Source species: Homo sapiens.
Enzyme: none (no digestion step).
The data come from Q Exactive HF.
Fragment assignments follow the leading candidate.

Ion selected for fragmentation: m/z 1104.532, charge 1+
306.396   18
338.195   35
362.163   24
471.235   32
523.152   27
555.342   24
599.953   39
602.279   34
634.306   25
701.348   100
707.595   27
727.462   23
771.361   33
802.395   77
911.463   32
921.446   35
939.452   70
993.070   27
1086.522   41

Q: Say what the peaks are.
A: {"y5": 634.306, "y6 +H": 771.361, "b4": 471.235, "b5 +M": 602.279, "b6 +V": 701.348, "b7 +T": 802.395, "b8 +H": 939.452, "b8-18": 921.446, "a8": 911.463, "precursor-18": 1086.522}

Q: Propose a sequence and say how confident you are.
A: {"AYVHMVTHF": "99%"}

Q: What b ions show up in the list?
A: b4, b5, b6, b7 and b8.

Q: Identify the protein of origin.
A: Bax inhibitor 1 (TMBIM6, P55061), residues 45 to 53.